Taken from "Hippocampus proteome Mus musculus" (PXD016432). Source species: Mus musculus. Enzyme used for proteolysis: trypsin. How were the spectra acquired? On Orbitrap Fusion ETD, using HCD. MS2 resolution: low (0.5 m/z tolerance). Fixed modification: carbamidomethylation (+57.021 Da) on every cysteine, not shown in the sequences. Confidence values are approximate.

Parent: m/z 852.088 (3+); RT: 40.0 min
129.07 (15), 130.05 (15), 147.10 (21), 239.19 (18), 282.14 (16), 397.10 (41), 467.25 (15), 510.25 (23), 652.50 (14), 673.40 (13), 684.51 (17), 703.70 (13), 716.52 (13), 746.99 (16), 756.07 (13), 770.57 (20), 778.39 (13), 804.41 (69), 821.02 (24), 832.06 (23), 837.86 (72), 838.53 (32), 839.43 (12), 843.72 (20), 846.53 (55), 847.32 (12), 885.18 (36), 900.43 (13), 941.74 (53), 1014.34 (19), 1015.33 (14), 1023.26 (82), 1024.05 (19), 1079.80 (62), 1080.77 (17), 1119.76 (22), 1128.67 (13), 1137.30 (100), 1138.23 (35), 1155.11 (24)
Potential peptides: {"(carb)-THDLYIQSHISENREEIEAVK": "moderate"}
Peak labels:
129.07  y1-H2O
147.10  y1
282.14  b2
397.10  b3
510.25  b4
652.50  y11++
673.40  b5
703.70  b17+++
746.99  b18+++
770.57  b19+++
804.41  y20+++
821.02  y14++
885.18  y15++
941.74  y16++
1023.26  y17++
1079.80  y18++
1119.76  b18++
1137.30  y19++
1155.11  b19++